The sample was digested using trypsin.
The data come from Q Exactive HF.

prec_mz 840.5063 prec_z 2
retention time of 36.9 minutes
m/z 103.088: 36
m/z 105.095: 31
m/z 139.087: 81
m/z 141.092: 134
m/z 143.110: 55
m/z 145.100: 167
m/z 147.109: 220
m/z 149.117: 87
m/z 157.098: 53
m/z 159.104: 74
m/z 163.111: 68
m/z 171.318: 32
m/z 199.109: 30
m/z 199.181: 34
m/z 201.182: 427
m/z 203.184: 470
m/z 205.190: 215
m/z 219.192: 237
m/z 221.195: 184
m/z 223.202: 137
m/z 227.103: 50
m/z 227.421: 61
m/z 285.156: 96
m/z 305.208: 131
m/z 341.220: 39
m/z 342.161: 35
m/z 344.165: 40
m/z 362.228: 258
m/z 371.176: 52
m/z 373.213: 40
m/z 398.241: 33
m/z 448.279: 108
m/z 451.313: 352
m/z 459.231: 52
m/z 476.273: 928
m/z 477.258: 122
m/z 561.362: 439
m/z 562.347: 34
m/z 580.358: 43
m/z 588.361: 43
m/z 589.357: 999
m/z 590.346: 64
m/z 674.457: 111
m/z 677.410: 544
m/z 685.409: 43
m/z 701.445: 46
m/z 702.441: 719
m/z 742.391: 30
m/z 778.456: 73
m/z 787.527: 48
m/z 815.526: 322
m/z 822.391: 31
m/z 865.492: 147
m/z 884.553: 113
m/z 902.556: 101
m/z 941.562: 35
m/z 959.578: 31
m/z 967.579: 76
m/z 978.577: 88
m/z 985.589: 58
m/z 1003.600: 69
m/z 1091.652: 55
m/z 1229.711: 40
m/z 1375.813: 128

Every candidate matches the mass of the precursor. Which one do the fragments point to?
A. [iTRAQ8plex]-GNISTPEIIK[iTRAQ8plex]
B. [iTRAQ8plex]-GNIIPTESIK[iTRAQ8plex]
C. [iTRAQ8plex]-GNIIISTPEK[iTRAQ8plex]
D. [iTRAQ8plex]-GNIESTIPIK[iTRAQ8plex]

C
Matched b and y ions: 6 for A, 8 for B, 15 for C and 6 for D.

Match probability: 99%
Peak identities: 199.109 = TP internal, 227.103 = PE internal, 305.208 = cleaved tag, 362.228 = b(1), 448.279 = a(2), 451.313 = y(1), 476.273 = b(2), 561.362 = a(3), 562.347 = y(2)-18, 580.358 = y(2), 589.357 = b(3), 677.410 = y(3), 685.409 = b(4)-17, 702.441 = b(4), 778.456 = y(4), 787.527 = a(5), 815.526 = b(5), 865.492 = y(5), 884.553 = b(6)-18, 902.556 = b(6), 978.577 = y(6), 985.589 = b(7)-18, 1003.600 = b(7), 1091.652 = y(7), 1229.711 = b(9)